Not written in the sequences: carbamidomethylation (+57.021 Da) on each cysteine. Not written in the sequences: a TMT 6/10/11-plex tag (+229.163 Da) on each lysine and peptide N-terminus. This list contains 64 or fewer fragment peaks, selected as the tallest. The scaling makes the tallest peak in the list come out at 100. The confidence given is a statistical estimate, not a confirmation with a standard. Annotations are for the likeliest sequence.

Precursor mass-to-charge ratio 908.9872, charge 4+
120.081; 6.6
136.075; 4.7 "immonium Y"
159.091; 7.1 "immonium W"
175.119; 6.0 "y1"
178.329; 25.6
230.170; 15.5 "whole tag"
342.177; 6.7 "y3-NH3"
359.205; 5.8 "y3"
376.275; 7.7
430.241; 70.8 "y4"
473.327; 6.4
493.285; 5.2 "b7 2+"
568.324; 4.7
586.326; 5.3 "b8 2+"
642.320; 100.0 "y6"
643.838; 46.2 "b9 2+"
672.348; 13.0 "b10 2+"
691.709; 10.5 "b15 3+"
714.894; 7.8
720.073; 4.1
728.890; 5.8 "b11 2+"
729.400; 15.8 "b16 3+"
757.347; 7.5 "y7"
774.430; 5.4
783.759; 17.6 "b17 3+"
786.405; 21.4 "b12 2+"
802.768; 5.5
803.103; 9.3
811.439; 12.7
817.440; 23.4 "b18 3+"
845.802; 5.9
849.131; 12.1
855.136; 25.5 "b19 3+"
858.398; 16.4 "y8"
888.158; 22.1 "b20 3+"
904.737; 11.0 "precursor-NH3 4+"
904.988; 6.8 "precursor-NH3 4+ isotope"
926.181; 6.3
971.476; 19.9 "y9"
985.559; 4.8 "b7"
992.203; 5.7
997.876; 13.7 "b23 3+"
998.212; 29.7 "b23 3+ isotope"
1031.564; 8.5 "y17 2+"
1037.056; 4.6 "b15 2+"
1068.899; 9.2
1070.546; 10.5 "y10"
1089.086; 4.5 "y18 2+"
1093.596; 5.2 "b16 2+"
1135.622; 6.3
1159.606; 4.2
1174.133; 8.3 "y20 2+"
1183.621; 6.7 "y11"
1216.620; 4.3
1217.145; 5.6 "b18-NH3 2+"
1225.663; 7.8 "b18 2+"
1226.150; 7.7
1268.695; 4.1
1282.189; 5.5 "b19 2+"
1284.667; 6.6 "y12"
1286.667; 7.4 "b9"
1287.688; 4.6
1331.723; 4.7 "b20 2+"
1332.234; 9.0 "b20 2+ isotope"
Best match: NRPTSISWDGLDSGKLYTLVLTDPDAPSR, 0.99
Modified residues: only the fixed ones
Formula: C155[13C]8H260N40[15N]2O51
Monoisotopic mass: 3631.9252 Da
Share of listed intensity explained: 79%
Backbone bonds with an ion: 18 of 28
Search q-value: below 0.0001
Source protein: Phosphatidylethanolamine-binding protein 1 (PEBP1, P30086)
Measured neutral mass: 3631.920 Da
Order taken from the database: N1-S7, S13-K15, P24-D25, P27-S28

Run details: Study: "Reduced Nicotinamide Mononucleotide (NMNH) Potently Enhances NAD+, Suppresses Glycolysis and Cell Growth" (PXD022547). Sample species: Homo sapiens. Sample details: material: cultured cells. Digestion was done with trypsin. How were the spectra acquired? On Orbitrap Fusion Lumos, using HCD.